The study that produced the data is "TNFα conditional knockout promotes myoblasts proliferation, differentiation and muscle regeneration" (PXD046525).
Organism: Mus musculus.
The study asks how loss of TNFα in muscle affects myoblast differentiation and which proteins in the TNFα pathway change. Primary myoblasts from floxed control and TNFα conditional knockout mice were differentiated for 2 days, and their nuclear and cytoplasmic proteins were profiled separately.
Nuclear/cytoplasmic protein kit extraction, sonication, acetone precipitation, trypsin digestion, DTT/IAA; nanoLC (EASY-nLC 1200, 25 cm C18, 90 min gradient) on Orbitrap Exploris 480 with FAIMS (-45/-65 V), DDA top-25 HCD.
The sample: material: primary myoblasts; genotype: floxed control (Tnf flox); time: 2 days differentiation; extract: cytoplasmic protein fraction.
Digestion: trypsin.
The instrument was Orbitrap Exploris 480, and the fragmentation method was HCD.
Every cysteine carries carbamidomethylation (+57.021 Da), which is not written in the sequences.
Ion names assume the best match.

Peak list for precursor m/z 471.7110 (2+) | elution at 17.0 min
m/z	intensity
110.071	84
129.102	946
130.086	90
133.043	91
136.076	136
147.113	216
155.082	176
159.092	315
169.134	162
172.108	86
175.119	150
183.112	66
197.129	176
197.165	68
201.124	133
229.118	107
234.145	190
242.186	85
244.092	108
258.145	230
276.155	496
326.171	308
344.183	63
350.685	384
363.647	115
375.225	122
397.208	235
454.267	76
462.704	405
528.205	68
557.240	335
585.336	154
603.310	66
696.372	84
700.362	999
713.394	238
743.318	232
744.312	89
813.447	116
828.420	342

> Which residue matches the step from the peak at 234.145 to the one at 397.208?
Measured gap 163.063 versus residue mass 163.063: a match to tyrosine (Y).

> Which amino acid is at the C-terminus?
Lysine, K.

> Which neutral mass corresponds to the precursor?
941.407 Da, where the mass equals 2 times (m/z − 1.00728).

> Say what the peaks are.
- 147.11: y1
- 234.15: y2
- 397.21: y3
- 557.24: y4
- 743.32: y5
- 129.10: y1-18
- 130.09: y1-17
- 363.65: y5-17^2+
- 528.21: b4-18
- 172.11: a2
- 462.70: prec-18^2+
- 133.04: imm. C(cam)
- 136.08: imm. Y
- 159.09: imm. W

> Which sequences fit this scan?
QAWCYSK
ID confidence: confident

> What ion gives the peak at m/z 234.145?
What appears at m/z 234.145 is y2, namely the last 2 residues (SK), charge 1+.